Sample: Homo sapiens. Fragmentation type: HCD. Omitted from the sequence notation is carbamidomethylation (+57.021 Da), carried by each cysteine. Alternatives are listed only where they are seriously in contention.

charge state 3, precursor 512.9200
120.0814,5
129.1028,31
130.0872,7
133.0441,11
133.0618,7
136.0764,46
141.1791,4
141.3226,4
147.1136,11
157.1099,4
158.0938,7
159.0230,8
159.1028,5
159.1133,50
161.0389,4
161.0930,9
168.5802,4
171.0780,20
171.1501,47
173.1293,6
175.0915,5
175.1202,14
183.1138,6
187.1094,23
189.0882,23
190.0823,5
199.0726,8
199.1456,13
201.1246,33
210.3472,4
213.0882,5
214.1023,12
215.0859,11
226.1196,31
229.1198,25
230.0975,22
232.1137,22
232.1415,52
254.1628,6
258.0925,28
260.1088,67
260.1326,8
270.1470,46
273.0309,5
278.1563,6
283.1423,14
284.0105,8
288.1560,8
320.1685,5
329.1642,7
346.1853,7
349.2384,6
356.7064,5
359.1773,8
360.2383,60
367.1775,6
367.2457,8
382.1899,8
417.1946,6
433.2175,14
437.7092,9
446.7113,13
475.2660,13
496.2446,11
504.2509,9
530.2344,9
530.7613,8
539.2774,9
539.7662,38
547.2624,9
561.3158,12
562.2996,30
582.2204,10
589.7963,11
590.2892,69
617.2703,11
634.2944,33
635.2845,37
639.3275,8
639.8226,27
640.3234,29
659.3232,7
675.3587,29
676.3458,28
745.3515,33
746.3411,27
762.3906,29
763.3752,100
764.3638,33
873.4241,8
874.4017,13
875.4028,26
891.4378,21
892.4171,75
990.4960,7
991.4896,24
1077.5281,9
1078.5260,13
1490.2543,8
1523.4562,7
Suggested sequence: CVVTSVESNSNGRK
How sure: secure
Close rivals: none in contention
PTMs: only the fixed ones
Formula: C60H105N21O24S
Monoisotopic mass: 1535.7362 Da
Precursor mass error: +1.3 ppm
Share of listed intensity explained: 25%
Source protein: Pleckstrin (PLEK, P08567)
Observed mass: 1535.738 Da
Peak annotations: 147.1136 is y1 +K; 360.2383 is y3 +GR; 561.3158 is y5 +SN; 675.3587 is y6 +N; 762.3906 is y7 +S; 891.4378 is y8 +E; 990.4960 is y9 +V; 1077.5281 is y10 +S; 539.2774 is y10^2; 589.7963 is y11^2 +T; 639.3275 is y12^2 +V; 260.1088 is b2 +CV; 359.1773 is b3 +V; 547.2624 is b5 +TS; 129.1028 is y1-H2O; 130.0872 is y1-NH3; 873.4241 is y8-H2O; 874.4017 is y8-NH3; 437.7092 is y8-NH3^2; 530.7613 is y10-NH3^2; 133.0441 is a1; 232.1137 is a2; 270.1470 is internal VTS-H2O; 288.1560 is internal VTS